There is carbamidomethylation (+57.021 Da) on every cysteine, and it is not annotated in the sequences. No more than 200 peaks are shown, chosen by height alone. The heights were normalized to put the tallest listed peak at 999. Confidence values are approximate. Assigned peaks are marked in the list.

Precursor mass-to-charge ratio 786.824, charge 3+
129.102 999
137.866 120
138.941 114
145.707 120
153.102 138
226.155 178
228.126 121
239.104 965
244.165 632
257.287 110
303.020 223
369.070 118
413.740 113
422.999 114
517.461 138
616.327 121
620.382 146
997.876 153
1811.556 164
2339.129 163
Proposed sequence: LLFIFPLIIIKINANFVITR
Chance of being right: 60%
Alternatives: something else, 40%
Observed mass: 2357.450 Da

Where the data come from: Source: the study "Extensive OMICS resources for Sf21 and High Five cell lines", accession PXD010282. Species in the dataset: Spodoptera frugiperda and Trichoplusia ni. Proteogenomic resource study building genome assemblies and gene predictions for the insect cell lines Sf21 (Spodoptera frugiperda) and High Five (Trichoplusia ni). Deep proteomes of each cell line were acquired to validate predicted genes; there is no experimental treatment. Protease: trypsin. Where isotope peaks gave a fragment's charge, it was converted to its singly charged m/z.